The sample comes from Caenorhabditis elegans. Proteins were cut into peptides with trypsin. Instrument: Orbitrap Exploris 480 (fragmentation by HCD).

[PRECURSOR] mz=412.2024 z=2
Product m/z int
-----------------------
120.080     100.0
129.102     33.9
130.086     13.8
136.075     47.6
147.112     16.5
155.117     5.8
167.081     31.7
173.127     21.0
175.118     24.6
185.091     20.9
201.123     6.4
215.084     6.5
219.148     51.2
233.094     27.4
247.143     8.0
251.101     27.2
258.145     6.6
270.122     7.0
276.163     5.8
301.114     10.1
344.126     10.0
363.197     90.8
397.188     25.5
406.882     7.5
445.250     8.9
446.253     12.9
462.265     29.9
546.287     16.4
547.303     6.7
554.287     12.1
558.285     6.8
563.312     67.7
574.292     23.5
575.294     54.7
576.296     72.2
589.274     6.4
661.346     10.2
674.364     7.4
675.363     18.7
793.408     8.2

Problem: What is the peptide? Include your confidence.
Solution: EMTVSTR
Confidence: 0.99

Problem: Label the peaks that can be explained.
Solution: 175.12: y1; 276.16: y2; 363.20: y3; 462.27: y4; 563.31: y5; 546.29: y5-NH3; 344.13: b3-H2O; 233.09: a2

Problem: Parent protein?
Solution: Ubiquitin carboxyl-terminal hydrolase (usp-4, V6CJY2), residues 769 to 775.

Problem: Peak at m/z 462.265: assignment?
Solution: m/z 462.265 is due to y4, that is, the last 4 residues (VSTR), charge 1+.

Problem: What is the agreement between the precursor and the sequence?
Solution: The error is -0.4 ppm relative to the theoretical m/z of 412.2026.